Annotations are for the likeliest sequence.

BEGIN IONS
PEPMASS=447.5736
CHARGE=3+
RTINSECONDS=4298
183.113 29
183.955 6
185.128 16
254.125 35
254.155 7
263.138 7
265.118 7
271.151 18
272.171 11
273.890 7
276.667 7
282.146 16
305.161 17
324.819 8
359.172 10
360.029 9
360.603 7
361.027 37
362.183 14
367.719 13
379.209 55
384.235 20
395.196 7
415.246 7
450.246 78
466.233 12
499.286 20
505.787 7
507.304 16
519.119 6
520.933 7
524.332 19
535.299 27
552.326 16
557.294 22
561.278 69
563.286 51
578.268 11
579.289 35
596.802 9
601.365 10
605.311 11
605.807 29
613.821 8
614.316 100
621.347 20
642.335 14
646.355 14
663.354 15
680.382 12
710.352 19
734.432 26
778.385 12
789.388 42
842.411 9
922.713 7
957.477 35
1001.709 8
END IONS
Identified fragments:
  614.316 y11++
  450.246 y4
  561.278 y5-H2O
  379.209 y3
  789.388 y7
  579.289 y5
  957.477 y9
  605.807 y11-NH3++
  535.299 b5-NH3
  557.294 y10++
  384.235 b3
  524.332 a5
  271.151 internal NR
  305.161 y2-NH3
  552.326 b5
  282.146 internal AQ(-nh3)V
  663.354 b6
  362.183 y3-NH3
  605.311 y11-H2O++
  842.411 y8-H2O
  395.196 y7++
  276.667 b5++
Candidate: LNRPAQ(-nh3)VEAGFR, favoured

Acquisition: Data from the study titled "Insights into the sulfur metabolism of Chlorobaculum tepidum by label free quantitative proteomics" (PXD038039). The sample originates from Chlorobaculum tepidum TLS. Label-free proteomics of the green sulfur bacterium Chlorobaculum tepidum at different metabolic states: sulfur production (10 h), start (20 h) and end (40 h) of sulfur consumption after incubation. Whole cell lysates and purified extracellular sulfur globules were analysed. Sample details: material: whole cell lysate; time: 20 hours post incubation. Digestion enzyme: trypsin. The peptide ions were fragmented by HCD.